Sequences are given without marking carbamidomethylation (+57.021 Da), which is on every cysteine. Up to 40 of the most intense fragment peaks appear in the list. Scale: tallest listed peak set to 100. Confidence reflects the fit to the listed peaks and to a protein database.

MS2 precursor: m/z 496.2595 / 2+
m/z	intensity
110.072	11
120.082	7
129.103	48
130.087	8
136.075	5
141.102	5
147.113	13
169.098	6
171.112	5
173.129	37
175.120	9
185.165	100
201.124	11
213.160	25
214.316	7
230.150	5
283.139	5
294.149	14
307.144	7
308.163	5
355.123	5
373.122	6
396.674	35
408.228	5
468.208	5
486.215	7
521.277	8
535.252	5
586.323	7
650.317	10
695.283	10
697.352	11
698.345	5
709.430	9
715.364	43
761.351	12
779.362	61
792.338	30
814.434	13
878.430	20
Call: LVEENLM(ox)K (firm)
PTMs: oxidation on M7
Formula: C42H74N10O15S
Error: -1.1 ppm
Peak assignments: a2 185.17, y6 779.36, y1-H2O 129.10, y6-CH4SO 715.36, b2 213.16, y7 878.43, y2 294.15, y1 147.11, y7-CH4SO 814.43, y6-H2O 761.35, y5 650.32, y4 521.28, y1-NH3 130.09, y5-CH4SO 586.32, y2-CH4SO 230.15

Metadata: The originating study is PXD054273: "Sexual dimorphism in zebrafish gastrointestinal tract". The biological material was derived from Danio rerio. Conditions of this sample: material: gastrointestinal tract. Proteolytic enzyme: trypsin. Instrument and fragmentation method: Q Exactive HF, HCD.